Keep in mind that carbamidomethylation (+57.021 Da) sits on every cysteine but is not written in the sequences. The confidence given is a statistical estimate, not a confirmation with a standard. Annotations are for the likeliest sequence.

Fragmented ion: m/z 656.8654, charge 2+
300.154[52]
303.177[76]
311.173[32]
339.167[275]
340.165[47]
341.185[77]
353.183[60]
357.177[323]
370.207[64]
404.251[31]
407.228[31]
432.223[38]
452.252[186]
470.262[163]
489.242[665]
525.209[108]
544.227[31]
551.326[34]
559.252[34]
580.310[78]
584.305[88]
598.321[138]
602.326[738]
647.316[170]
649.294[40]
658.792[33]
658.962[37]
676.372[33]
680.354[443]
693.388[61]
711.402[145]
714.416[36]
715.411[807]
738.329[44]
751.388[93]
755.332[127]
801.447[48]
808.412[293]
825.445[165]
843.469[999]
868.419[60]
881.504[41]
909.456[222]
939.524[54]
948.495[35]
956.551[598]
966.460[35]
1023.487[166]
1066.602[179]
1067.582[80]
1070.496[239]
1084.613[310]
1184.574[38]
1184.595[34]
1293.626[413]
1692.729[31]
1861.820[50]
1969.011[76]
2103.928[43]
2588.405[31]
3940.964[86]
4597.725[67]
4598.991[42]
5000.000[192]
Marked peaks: 300.15 internal-IGE | 303.18 y(2) | 339.17 b(3)-H2O | 357.18 b(3) | 370.21 internal-QLQ | 432.22 y(3) | 452.25 b(4)-H2O | 470.26 b(4) | 489.24 y(4) | 580.31 b(5)-H2O | 598.32 b(5) | 602.33 y(5) | 693.39 b(6)-H2O | 711.40 b(6) | 715.41 y(6) | 843.47 y(7) | 881.50 b(8) | 939.52 y(8)-NH3 | 956.55 y(8) | 1066.60 y(9)-H2O | 1067.58 y(9)-NH3 | 1084.61 y(9)
Possible peptides:
1. EVQLQIIGEQR	0.99
Modifications: none | Elemental formula: C56H97N17O19 | Calculated monoisotopic mass: 1311.7147 Da | Explained intensity: 60% | Backbone bonds with an ion: 8 of 10 | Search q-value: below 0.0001 | Measured neutral mass: 1311.716 Da

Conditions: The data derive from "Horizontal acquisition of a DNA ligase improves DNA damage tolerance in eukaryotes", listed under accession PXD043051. The sample analysed here came from Adineta vaga. Sample details: material: whole animal soluble protein extract. Digestion protease: trypsin. The experiment used timsTOF Pro as its mass spectrometer.